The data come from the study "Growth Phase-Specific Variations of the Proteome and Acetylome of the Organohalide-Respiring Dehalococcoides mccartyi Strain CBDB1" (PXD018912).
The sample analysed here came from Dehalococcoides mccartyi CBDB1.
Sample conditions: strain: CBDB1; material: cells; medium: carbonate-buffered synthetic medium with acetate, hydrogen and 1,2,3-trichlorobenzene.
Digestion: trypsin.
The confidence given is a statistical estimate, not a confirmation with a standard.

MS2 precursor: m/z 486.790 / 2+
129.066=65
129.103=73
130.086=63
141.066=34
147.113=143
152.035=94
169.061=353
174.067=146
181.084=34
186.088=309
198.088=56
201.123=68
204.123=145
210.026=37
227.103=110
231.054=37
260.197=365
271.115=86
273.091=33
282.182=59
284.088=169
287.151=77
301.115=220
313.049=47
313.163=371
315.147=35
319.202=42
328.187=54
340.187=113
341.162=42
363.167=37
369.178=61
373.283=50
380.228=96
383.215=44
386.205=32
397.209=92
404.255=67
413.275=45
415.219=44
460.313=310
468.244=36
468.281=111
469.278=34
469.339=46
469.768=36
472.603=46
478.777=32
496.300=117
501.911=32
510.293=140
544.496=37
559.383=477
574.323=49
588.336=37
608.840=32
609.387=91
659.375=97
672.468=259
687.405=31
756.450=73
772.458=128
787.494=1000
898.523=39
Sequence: GQDIVSIIK (prob. 99%)
Modifications: none; Calculated mass: 971.5651 Da; Share of listed intensity explained: 55%; Bond coverage: 7 of 8; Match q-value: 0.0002; Protein match: ATP synthase subunit alpha (atpA, Q3ZZT9); Taxon: Dehalococcoides mccartyi; Observed mass: 971.565 Da; Order not fixed by the main ion series: G1-Q2
Fragment assignments: y1 (147.11) | y2 (260.20) | y3 (373.28) | y4 (460.31) | y5 (559.38) | y6 (672.47) | y7 (787.49) | b2 (186.09) | b3 (301.12) | y1-H2O (129.10) | y1-NH3 (130.09) | y8-NH3 (898.52) | b2-NH3 (169.06) | b3-NH3 (284.09) | int(SI) (201.12) | int(DIV) (328.19) | int(IVSI) (413.28) | int(DIVS) (415.22)